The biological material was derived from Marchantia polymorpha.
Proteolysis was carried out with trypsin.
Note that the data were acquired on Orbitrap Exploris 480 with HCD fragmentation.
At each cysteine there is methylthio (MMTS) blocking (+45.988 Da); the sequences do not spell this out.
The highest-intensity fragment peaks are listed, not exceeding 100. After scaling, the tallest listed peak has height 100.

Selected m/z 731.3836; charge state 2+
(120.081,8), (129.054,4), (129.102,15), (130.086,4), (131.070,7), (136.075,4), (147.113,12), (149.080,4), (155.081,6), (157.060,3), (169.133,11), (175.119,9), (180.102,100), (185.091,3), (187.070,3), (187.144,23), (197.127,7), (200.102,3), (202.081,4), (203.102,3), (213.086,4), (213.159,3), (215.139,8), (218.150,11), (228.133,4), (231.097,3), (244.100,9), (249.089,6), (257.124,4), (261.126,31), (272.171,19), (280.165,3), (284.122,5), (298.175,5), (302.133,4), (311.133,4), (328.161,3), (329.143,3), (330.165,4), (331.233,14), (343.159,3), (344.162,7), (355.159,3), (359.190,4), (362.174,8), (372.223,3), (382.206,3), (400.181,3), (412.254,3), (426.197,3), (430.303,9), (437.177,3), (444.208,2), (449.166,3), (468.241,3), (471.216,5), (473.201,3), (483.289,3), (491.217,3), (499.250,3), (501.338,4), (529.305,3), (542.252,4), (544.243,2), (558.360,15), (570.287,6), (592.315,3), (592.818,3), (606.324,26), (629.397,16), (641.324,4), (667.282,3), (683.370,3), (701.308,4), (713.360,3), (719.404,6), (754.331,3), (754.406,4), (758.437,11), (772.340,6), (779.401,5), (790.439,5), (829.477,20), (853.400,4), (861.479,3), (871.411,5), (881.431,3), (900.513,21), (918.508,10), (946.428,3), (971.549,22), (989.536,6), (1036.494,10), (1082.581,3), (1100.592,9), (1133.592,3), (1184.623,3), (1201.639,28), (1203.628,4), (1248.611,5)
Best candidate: LM(ox)TEAAAEAGAVLAK
Assignment confidence: almost certain, 99%
Could also be: nothing close
Modified residues: oxidation on M2 | Calculated mass: 1460.7545 Da | Mass error: -1.3 ppm | Intensity explained: 42%
Ions assigned: 147.113: y1; 218.150: y2; 331.233: y3; 430.303: y4; 501.338: y5; 558.360: y6; 629.397: y7; 758.437: y8; 829.477: y9; 900.513: y10; 971.549: y11; 1100.592: y12; 1201.639: y13; 261.126: b2; 362.174: b3; 491.217: b4; 129.102: y1-H2O; 130.086: y1-NH3; 1082.581: y12-H2O; 1184.623: y13-NH3; 592.315: y13-H2O++; 197.127: b2-CH4SO; 298.175: b3-CH4SO; 344.162: b3-H2O; 473.201: b4-H2O; 544.243: b5-H2O; 200.102: int. AGA; 228.133: int. GAV; 284.122: int. TEA-H2O; 302.133: int. TEA; 329.143: int. AEAG; 343.159: int. EAAA; 449.166: int. M(ox)TEA; 592.818: y13-H2O++ 13C